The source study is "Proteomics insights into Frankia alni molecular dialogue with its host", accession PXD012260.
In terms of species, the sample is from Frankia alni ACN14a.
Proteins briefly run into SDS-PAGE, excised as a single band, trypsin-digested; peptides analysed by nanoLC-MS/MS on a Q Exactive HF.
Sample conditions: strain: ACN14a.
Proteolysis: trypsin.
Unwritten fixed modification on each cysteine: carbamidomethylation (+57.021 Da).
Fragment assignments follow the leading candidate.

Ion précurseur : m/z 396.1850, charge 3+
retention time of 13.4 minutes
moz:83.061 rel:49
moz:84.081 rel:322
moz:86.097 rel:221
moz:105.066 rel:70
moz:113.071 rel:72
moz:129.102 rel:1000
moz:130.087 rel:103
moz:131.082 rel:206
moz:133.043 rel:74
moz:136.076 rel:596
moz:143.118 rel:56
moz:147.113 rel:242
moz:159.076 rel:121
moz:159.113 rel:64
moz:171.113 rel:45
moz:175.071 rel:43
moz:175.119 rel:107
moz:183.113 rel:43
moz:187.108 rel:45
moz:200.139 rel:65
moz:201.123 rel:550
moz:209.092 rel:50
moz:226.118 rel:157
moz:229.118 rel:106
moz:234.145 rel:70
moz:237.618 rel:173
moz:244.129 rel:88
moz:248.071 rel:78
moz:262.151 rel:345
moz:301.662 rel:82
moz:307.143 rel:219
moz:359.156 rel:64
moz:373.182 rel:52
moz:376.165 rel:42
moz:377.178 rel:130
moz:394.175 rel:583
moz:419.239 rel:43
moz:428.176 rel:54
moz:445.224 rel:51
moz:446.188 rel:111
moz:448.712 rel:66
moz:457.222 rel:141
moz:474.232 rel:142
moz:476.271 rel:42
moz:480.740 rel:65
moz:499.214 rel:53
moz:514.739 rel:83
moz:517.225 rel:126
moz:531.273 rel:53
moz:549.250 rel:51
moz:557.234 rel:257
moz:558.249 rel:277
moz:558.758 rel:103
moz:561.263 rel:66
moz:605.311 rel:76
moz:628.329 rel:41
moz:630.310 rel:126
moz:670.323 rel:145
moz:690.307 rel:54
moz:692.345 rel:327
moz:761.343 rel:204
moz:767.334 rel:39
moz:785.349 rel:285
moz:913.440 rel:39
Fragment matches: 147.113 -> y1+; 307.143 -> y2+; 394.175 -> y3+; 557.234 -> y4+; 670.323 -> y5+; 785.349 -> y6+; 913.440 -> y7+; 457.222 -> y7++; 514.739 -> y8++; 558.249 -> y9++; 159.076 -> b2+; 517.225 -> b5+; 630.310 -> b6+; 129.102 -> y1-H2O+; 130.087 -> y1-NH3+; 376.165 -> y3-H2O+; 767.334 -> y6-H2O+; 448.712 -> y7-NH3++; 549.250 -> y9-H2O++; 499.214 -> b5-H2O+; 131.082 -> a2+; 244.129 -> int(DK); 248.071 -> int(SC); 359.156 -> int(DKD); 446.188 -> int(SDKD); 84.081 -> Imm-K-NH3; 86.097 -> Imm-L/I; 133.043 -> Imm-C(cam); 136.076 -> Imm-Y
Shortlist:
#1 ASDKDLYSCK (0.99)
PTMs: only the fixed ones; Elemental formula: C49H79N13O19S; Theoretical neutral mass: 1185.5336 Da; Error: -0.4 ppm; Matched intensity: 61%; Bonds covered: 9 of 9; Order not shown by the fragments: none
Probable co-eluting peptide: DLAKAESPDSR [z=3] - 175.119 -> y1+; 229.118 -> b2+; 262.151 -> y2+; 377.178 -> y3+; 474.232 -> y4+; 561.263 -> y5+; 628.329 -> b6+; 690.307 -> y6+; 761.343 -> y7+